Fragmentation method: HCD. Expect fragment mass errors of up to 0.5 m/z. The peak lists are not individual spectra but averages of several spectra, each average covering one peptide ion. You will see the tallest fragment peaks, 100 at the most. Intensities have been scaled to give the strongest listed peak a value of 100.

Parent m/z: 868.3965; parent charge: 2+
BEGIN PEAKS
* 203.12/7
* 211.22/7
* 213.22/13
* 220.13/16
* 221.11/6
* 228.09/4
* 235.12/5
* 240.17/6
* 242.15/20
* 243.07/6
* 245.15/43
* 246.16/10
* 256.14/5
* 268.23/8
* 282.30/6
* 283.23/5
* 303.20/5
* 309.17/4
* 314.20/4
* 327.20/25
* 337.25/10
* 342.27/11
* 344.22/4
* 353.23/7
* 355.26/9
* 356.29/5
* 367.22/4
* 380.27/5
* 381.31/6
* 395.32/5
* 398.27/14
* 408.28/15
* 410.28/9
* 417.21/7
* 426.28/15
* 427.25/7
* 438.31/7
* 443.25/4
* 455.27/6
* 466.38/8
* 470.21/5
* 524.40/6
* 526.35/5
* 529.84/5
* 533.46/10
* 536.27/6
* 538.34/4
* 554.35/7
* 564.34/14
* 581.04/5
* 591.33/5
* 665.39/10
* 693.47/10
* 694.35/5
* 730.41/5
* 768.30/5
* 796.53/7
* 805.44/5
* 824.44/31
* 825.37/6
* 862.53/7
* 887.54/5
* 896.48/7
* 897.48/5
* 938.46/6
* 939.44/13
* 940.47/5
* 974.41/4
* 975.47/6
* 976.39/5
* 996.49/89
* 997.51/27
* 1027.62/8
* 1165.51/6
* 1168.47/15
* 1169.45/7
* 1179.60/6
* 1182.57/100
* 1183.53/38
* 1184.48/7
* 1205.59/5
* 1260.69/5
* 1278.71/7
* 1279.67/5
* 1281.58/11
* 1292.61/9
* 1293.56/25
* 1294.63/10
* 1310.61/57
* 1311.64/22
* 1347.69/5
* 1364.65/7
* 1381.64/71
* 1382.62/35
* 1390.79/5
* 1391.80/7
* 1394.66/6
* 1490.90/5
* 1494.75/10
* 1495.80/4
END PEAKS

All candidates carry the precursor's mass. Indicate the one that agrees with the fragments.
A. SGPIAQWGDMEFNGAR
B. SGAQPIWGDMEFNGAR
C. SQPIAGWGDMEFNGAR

A, that is, SGPIAQWGDMEFNGAR.

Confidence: very high
Peak labels: 246.16 = y2; 303.20 = y3; 417.21 = y4; 564.34 = y5; 693.47 = y6; 824.44 = y7; 939.44 = y8; 470.21 = y8++; 996.49 = y9; 1182.57 = y10; 1310.61 = y11; 1381.64 = y12; 1494.75 = y13; 796.53 = y14++; 242.15 = b3; 355.26 = b4; 426.28 = b5; 554.35 = b6; 228.09 = y2-H2O; 1165.51 = y10-NH3; 1292.61 = y11-H2O; 1293.56 = y11-NH3; 1364.65 = y12-NH3; 337.25 = b4-H2O; 408.28 = b5-H2O; 536.27 = b6-H2O; 327.20 = a4; 398.27 = a5; 526.35 = a6; 694.35 = y6 isotope; 825.37 = y7 isotope; 940.47 = y8 isotope; 997.51 = y9 isotope; 1183.53 = y10 isotope; 1294.63 = y11-NH3 isotope; 1311.64 = y11 isotope; 1382.62 = y12 isotope; 1495.80 = y13 isotope